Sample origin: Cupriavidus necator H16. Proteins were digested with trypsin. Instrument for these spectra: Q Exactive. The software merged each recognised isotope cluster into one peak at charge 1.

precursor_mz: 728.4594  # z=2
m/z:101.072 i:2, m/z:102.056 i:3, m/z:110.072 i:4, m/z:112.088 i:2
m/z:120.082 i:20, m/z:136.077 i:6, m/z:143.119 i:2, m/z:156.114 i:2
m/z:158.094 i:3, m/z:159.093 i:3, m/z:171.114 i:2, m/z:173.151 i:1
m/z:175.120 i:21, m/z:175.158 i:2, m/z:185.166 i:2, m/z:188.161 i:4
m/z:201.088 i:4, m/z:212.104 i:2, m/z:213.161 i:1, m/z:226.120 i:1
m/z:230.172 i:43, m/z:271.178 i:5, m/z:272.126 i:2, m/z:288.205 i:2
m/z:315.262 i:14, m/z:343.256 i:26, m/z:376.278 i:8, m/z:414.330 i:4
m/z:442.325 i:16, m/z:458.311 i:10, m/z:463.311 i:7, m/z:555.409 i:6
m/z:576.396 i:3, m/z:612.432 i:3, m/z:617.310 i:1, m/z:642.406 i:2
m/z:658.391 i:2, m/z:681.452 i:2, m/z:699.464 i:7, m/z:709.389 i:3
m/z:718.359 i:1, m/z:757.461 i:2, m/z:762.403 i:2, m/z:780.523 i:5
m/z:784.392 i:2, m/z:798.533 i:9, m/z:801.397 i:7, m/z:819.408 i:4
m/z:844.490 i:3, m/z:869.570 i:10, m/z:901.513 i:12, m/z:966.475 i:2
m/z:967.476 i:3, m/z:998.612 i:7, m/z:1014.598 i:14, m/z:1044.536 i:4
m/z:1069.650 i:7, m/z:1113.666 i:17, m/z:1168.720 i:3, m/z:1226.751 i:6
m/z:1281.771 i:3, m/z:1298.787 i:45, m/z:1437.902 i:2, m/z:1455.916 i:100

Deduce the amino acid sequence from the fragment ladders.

The precursor has m/z 728.4594 and charge 2+, which gives a neutral mass of 1454.904 Da.

Here is the y series, read from the C-terminus and starting from water plus a proton (19.018):
y1 175.120: +156.102 = R
y2 288.205: +113.085 = L/I
y4 458.311: +170.106 = tentatively A + V, or G + L/I, order unknown
y6 658.391: +200.080 = tentatively A + E, order unknown
y7 757.461: +99.070 = V
y8 844.490: +87.029 = S
y9 901.513: +57.023 = G
y10 1014.598: +113.085 = L/I
y11 1113.666: +99.068 = V
From the last y ion to the intact peptide (MH+): 342.25 = L/I with the terminal +229.16

b-ion series, N-terminus onward, starting at 1.007 (a proton):
b1 343.256: +342.249 = L/I with the terminal +229.16
b2 442.325: +99.069 = V
b3 555.409: +113.084 = L/I
b4 612.432: +57.023 = G
b5 699.464: +87.032 = S
b6 798.533: +99.069 = V
b7 869.570: +71.037 = A
b8 998.612: +129.042 = E
b9 1069.650: +71.038 = A
b10 1168.720: +99.070 = V
The last b ion falls 269.18 short of MH+ minus water, which corresponds to tentatively L/I + R, order unknown

(tmt)-LVLGSVAEAVIR is the matched peptide, and its calculated mass is 1454.902 Da. Caveat: nothing in these steps tells L from I.

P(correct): 99%
Fragment matches: 175.120 -> y1, 288.205 -> y2, 458.311 -> y4, 658.391 -> y6, 757.461 -> y7, 844.490 -> y8, 901.513 -> y9, 1014.598 -> y10, 1113.666 -> y11, 343.256 -> b1, 442.325 -> b2, 555.409 -> b3, 612.432 -> b4, 699.464 -> b5, 798.533 -> b6, 869.570 -> b7, 998.612 -> b8, 1069.650 -> b9, 1168.720 -> b10, 158.094 -> y1-NH3, 271.178 -> y2-NH3, 681.452 -> b5-H2O, 780.523 -> b6-H2O, 315.262 -> a1, 414.330 -> a2, 1455.916 -> prec, 272.126 -> internal AEA, 102.056 -> imm(E), 112.088 -> imm(R-NH3), 230.172 -> whole tag